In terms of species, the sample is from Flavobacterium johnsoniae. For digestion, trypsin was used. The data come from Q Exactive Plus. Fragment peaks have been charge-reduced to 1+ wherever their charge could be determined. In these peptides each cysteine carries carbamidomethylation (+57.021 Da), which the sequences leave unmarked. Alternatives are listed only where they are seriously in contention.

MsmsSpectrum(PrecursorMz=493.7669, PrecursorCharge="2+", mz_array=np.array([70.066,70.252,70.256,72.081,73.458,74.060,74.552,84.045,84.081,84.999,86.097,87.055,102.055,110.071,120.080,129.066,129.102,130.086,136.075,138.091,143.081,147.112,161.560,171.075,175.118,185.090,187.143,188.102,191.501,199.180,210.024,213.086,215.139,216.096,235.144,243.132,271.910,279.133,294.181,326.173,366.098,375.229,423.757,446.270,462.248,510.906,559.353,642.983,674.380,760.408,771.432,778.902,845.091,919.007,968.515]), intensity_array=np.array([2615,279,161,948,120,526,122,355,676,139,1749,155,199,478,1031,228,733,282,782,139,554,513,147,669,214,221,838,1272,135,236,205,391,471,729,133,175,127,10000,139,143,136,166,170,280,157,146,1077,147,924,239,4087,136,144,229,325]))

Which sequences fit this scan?
NTPDLASIR 0.99

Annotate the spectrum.
70.066 imm. P
74.060 imm. T
86.097 imm. L/I
87.055 a1
175.118 y1
188.102 a2
216.096 b2
375.229 y3
446.270 y4
559.353 y5
674.380 y6
771.432 y7

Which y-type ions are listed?
y1, y3, y4, y5, y6 and y7.

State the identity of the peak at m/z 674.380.
What appears at m/z 674.380 is y6, namely the last 6 residues (DLASIR), charge 1+.

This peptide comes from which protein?
Uncharacterized protein (SAMN05444388_101867, A0A1M5HHU3), residues 15 to 23.

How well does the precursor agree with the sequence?
Calc. m/z 493.7669, error 0.0 ppm.